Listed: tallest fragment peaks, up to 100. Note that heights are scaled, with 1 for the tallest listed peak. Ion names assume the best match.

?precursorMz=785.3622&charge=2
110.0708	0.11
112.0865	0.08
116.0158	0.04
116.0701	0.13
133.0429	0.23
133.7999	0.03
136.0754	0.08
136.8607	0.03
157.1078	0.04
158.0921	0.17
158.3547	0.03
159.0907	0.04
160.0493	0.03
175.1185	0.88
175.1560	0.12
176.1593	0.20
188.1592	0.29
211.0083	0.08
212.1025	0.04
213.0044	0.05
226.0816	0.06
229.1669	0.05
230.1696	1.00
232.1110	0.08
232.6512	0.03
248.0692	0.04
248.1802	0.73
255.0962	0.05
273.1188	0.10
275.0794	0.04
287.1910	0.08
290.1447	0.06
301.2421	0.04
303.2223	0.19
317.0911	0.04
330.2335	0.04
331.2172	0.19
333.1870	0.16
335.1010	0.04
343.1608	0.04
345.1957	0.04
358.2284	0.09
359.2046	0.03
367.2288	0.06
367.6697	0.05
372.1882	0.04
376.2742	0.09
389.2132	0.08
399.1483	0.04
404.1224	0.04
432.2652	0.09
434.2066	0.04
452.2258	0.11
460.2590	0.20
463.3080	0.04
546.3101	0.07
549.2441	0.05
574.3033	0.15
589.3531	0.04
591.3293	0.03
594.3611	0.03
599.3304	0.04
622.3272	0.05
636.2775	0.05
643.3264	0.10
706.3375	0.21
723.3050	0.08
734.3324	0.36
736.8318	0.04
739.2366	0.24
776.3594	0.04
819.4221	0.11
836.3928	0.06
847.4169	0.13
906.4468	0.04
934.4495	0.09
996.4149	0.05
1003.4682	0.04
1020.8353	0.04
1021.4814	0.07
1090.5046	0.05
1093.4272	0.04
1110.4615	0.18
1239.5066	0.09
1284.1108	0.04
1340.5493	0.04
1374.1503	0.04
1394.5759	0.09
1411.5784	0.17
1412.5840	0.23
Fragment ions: {"y1": 175.1185, "y2": 290.1447, "y3": 389.2132, "y4": 549.2441, "y5": 636.2775, "y6": 723.3050, "y7": 836.3928, "y8": 996.4149, "y9": 1110.4615, "y10": 1239.5066, "b1": 331.2172, "b2": 460.2590, "b3": 574.3033, "b4": 734.3324, "b5": 847.4169, "b6": 934.4495, "b7": 1021.4814, "y1-H2O": 157.1078, "y1-NH3": 158.0921, "y2-NH3": 273.1188, "y3-NH3": 372.1882, "b7-H2O": 1003.4682, "a1": 303.2223, "a2": 432.2652, "a3": 546.3101, "a4": 706.3375, "a5": 819.4221, "precursor-H2O(2+)": 776.3594, "int(SSC[Carbamidomethyl]-H2O)": 317.0911, "int(SSC[Carbamidomethyl])": 335.1010, "int(ENC[Carbamidomethyl])": 404.1224, "Imm-R-NH3": 112.0865, "Imm-C(cam)": 133.0429, "tag ion": 230.1696}
Rank 1: [TMT6plex]-TENC[Carbamidomethyl]LSSC[Carbamidomethyl]VDR
Estimated probability: 99%
Modifications: a TMT 6/10/11-plex tag on the N-terminus, carbamidomethylation on C4 and carbamidomethylation on C8
Chemical formula: C58[13C]4H105N18[15N]O24S2
Theoretical neutral mass: 1568.7126 Da
Precursor mass error: -1.7 ppm
Share of listed intensity explained: 53%
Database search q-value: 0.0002
Organism: Homo sapiens
Precursor neutral mass: 1568.710 Da

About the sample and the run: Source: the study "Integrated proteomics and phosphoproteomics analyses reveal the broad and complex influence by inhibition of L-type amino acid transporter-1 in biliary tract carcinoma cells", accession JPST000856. Biological source: Homo sapiens. Digest: trypsin. Acquisition was done on Q Exactive.